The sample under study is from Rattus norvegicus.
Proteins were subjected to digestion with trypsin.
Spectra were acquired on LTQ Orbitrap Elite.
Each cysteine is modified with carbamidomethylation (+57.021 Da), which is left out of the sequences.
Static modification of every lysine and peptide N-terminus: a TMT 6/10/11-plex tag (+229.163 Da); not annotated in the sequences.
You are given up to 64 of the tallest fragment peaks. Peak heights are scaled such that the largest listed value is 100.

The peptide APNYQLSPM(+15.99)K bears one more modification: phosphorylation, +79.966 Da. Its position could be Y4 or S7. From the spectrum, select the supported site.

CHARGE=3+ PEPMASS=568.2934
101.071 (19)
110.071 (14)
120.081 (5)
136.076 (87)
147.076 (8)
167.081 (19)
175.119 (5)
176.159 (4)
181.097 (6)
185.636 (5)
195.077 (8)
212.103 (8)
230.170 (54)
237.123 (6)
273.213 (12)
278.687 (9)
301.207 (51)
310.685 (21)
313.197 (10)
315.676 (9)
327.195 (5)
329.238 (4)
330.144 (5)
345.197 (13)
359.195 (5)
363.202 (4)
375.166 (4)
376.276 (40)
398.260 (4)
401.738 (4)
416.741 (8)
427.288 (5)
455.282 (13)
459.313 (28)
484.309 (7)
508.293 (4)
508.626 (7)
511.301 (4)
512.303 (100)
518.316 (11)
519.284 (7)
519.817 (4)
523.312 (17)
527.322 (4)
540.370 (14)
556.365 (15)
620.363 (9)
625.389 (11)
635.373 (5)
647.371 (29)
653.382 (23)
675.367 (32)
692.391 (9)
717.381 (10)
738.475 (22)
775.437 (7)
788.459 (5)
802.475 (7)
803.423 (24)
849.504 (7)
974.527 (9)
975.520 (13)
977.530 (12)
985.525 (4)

The site is S7, that is, APNYQLS(+79.97)PM(+15.99)K. Checked against b4 at 675.367 and b5 at 803.423: S7 fits, no fit for Y4.

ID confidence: 0.99
Marked peaks:
- imm. Q, 101.07
- imm. Y, 136.08
- internal PN, 212.10
- tag ion, 230.17
- a1, 273.21
- y3-CH4SO²⁺, 278.69
- b1, 301.21
- y3²⁺, 310.69
- y4-H3PO4²⁺, 345.20
- internal PNY, 375.17
- y1, 376.28
- b2, 398.26
- y5-H3PO4²⁺, 401.74
- y2-CH4SO, 459.31
- a3, 484.31
- b3, 512.30
- y2, 523.31
- y3-CH4SO, 556.37
- y3, 620.36
- a4, 647.37
- b4, 675.37
- y5-H3PO4, 802.48
- b5, 803.42
- b7-H3PO4, 985.53